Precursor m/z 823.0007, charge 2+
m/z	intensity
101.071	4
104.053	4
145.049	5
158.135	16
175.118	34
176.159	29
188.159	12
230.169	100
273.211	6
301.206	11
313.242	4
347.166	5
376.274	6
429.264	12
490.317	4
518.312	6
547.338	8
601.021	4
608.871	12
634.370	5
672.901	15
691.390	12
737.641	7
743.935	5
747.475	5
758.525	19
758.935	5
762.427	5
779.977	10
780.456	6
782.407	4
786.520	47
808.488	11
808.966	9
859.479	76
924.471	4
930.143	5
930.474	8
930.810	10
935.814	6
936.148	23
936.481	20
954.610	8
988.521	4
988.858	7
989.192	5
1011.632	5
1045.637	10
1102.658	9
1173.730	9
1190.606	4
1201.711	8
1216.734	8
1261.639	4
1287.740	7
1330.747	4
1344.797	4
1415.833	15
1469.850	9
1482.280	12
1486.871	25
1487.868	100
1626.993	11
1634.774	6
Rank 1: [TMT6plex]-AQK[TMT6plex]PAGSGGGK[TMT6plex]
P(correct): 99%
Competing matches: none
PTMs: a TMT 6/10/11-plex tag on the N-terminus, a TMT 6/10/11-plex tag on K3 and a TMT 6/10/11-plex tag on K11 | Calculated monoisotopic mass: 1643.9927 Da | Cleavages seen: 9 of 10 | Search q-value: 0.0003 | Protein match: 40S ribosomal protein S25 (NEMVEDRAFT_v1g190935, A7SKY1) | Taxon: Nematostella vectensis | Observed mass: 1643.987 Da
Annotation:
101.071	4	imm. Q
104.053	4	n/a
145.049	5	n/a
158.135	16	n/a
175.118	34	n/a
176.159	29	n/a
188.159	12	n/a
230.169	100	tag ion
273.211	6	a_1
301.206	11	b_1
313.242	4	n/a
347.166	5	n/a
376.274	6	y_1
429.264	12	b_2
490.317	4	y_3
518.312	6	n/a
547.338	8	y_4
601.021	4	n/a
608.871	12	y_9^2+
634.370	5	y_5
672.901	15	y_10^2+
691.390	12	y_6
737.641	7	n/a
743.935	5	n/a
747.475	5	n/a
758.525	19	a_3
758.935	5	n/a
762.427	5	y_7
779.977	10	n/a
780.456	6	n/a
782.407	4	n/a
786.520	47	b_3
808.488	11	n/a
808.966	9	n/a
859.479	76	y_8
924.471	4	n/a
930.143	5	n/a
930.474	8	n/a
930.810	10	n/a
935.814	6	n/a
936.148	23	n/a
936.481	20	n/a
954.610	8	b_5
988.521	4	n/a
988.858	7	n/a
989.192	5	n/a
1011.632	5	b_6
1045.637	10	n/a
1102.658	9	n/a
1173.730	9	n/a
1190.606	4	n/a
1201.711	8	n/a
1216.734	8	y_9
1261.639	4	n/a
1287.740	7	n/a
1330.747	4	n/a
1344.797	4	y_10
1415.833	15	n/a
1469.850	9	n/a
1482.280	12	n/a
1486.871	25	n/a
1487.868	100	n/a
1626.993	11	n/a
1634.774	6	n/a

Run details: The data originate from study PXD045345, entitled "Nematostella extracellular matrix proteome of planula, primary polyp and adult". Sample origin: Nematostella vectensis. Sample details: material: decellularized mesoglea (extracellular matrix). Digestion protease: trypsin. The instrument in this experiment was Q Exactive.